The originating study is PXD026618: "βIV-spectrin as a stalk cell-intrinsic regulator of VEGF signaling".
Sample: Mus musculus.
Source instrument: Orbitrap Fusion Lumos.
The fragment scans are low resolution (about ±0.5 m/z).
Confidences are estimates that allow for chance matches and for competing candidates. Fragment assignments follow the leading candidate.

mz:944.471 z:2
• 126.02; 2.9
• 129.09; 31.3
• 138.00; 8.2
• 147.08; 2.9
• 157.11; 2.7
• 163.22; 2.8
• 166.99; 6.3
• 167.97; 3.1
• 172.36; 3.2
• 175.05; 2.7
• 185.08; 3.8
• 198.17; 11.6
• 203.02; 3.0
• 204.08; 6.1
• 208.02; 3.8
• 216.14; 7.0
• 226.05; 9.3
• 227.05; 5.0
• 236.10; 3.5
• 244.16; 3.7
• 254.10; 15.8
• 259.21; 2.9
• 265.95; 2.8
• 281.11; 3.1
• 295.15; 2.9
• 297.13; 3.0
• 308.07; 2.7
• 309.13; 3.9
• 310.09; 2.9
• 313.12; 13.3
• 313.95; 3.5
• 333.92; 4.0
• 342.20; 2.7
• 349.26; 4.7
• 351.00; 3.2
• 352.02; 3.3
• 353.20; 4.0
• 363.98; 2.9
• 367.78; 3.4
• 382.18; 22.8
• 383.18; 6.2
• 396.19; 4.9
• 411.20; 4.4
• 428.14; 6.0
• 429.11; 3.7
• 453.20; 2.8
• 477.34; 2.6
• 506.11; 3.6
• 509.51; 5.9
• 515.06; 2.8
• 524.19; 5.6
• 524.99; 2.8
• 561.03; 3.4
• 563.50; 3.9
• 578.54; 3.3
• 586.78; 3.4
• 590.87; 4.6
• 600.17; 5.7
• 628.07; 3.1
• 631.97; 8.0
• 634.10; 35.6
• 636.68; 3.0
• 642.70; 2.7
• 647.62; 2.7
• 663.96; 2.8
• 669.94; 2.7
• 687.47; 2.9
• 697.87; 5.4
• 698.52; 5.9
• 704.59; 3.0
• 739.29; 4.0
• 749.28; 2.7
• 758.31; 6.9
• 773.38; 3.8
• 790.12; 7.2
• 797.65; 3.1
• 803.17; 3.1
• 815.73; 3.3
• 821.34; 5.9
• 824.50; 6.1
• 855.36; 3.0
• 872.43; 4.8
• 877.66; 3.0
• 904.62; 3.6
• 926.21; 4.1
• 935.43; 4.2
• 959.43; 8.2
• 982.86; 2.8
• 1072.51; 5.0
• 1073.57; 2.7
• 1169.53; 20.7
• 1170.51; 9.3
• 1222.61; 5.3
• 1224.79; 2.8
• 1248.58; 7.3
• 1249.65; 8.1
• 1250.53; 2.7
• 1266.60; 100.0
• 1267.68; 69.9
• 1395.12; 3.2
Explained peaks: 1266.60: y(13), 1267.68: y(13) 13C, 634.10: y(13)(2+), 1169.53: y(12), 313.12: y(3)-18, 1170.51: y(12) 13C, 959.43: y(10), 1249.65: y(13)-17, 1248.58: y(13)-18, 758.31: y(8), 428.14: y(4), 600.17: y(6), 524.19: b(6)-98, 1072.51: y(11), 396.19: b(5)-98, 872.43: y(9), 411.20: y(4)-17, 309.13: b(4)-98, 855.36: y(9)-17, 1250.53: y(13)-17 13C, 1073.57: y(11) 13C, 175.05: y(1)
ID: AAS[Phospho]PSKPPISNASATPVGR
Estimated confidence: 95%
Mods: phosphorylation on S3; Elemental formula: C77H131N24O29P; Calculated mass: 1886.9251 Da; Matched intensity: 47%; Backbone bonds with an ion: 9 of 18; Organism: Mus musculus; Order not fixed by the main ion series: A1-K6, A12-S13, A14-T15, P16-G18